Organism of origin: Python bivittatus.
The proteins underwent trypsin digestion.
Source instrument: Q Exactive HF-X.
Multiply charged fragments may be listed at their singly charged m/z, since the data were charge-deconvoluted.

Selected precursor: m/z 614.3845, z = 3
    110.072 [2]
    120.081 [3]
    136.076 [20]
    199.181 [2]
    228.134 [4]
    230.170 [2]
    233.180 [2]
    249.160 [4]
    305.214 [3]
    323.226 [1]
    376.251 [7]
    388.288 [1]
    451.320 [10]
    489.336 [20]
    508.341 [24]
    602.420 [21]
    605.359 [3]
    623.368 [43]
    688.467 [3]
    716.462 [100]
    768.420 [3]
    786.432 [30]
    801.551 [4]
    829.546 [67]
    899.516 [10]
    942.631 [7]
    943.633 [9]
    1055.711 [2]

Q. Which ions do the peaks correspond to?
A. 136.076 = imm(Y); 228.134 = int(LN); 305.214 = cleaved tag; 376.251 = b1; 451.320 = y1; 489.336 = b2; 508.341 = y2; 602.420 = b3; 605.359 = y3-H2O; 623.368 = y3; 688.467 = a4; 716.462 = b4; 768.420 = y4-H2O; 786.432 = y4; 801.551 = a5; 829.546 = b5; 899.516 = y5; 942.631 = b6; 1055.711 = b7

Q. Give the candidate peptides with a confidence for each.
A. {"[+304.2071]-ALLNLIIYN[+0.9840]GK[+304.2071]": "99%"}